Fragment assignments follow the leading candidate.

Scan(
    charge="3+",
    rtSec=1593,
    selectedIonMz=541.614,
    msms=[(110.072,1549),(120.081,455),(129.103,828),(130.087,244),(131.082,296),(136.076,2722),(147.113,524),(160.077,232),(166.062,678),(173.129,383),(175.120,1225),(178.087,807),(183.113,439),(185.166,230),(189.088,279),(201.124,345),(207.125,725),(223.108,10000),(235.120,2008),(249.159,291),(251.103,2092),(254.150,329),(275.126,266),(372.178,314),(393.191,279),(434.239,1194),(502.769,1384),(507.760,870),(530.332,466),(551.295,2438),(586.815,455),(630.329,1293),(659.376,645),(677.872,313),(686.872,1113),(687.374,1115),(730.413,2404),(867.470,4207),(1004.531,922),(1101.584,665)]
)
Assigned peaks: y1 +R 175.120; y4 +LLE 530.332; y5 +E 659.376; y6 +A 730.413; y7 +H 867.470; y7^2 434.239; y8 +H 1004.531; y8^2 502.769; y9 +P 1101.584; y9^2 551.295; y10^2 +A 586.815; y11^2 +S 630.329; y12^2 +L 686.872; b2 +SY 251.103; y12-18^2 677.872; a2 223.108; int. LS-28 173.129; int. LS-18 183.113; int. LS 201.124; int. PH-28 207.125; int. PH 235.120; int. HH 275.126; int. PHH 372.178; int. SAPH 393.191; immonium H 110.072; immonium Y 136.076; y12^2 13C 687.374
Ranked matches:
- SYLSAPHHAELLER (0.99)
PTMs: none
Explained intensity: 87%
Neutral mass: 1621.820 Da

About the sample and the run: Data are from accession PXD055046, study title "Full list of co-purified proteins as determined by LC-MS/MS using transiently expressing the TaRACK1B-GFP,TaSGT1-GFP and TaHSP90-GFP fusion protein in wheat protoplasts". Organism: Triticum aestivum. The digesting enzyme was trypsin. MS2 fragmentation method: HCD.